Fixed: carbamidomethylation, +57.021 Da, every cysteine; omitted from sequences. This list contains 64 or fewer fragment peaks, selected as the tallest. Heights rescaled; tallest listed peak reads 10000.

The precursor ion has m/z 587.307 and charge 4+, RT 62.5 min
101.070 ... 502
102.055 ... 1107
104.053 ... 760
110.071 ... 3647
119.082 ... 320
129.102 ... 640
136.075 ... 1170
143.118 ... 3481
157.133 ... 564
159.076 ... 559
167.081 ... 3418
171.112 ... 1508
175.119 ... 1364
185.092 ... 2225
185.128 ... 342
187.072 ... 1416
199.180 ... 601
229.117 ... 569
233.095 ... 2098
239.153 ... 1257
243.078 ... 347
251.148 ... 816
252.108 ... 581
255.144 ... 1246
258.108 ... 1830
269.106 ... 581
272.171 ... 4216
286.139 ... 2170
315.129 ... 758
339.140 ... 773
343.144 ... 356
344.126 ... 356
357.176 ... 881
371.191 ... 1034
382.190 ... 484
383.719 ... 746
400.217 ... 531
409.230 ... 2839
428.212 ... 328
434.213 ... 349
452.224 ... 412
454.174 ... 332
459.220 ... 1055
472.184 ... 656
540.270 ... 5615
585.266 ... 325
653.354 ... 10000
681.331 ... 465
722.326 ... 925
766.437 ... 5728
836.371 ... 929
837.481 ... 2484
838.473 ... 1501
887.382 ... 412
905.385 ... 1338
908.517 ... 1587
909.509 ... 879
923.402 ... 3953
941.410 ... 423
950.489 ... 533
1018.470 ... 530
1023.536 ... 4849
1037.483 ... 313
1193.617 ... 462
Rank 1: EMTQLHNSIVGIDAAILMHPR (prob. 0.99)
Modified residues: none
Backbone bonds with an ion: 10 of 20
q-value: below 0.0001
Protein match: Glycine--tRNA ligase (glyQS, A0AA87NR43)
Position in protein: 55-75
Residues the ladder does not order: E1-S8, I9-I12
Peak annotations:
  653.354 y(5)
  766.437 y(6)
  540.270 y(4)
  1023.536 y(9)
  272.171 y(2)
  923.402 b(8)-H2O
  110.071 imm H
  143.118 internal-GI-CO
  409.230 y(3)
  837.481 y(7)
  286.139 internal-GID
  233.095 a(2)
  258.108 internal-DAA
  908.517 y(8)
  171.112 internal-GI
  187.072 internal-DA
  175.119 y(1)
  255.144 y(2)-NH3
  102.055 a(1)
  371.191 internal-IDAA
  836.371 b(7)-H2O
  722.326 b(6)-H2O
  357.176 internal-GIDA
  251.148 internal-LH
  339.140 internal-HNS
  104.053 imm M
  383.719 y(6)++
  472.184 b(4)-H2O
  252.108 internal-HN
  269.106 internal-MH
  229.117 internal-ID
  157.133 internal-AI-CO
  159.076 internal-DA-CO
  101.070 imm Q
  382.190 internal-LMH
  941.410 b(8)
  452.224 internal-LHNS
  344.126 b(3)-H2O
  243.078 b(2)-H2O
  185.128 internal-AI
  585.266 b(5)-H2O

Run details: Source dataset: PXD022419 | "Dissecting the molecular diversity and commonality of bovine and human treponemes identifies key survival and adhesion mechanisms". Sample conditions: material: cell pellet. Proteins were proteolysed with trypsin. Instrument = Q Exactive.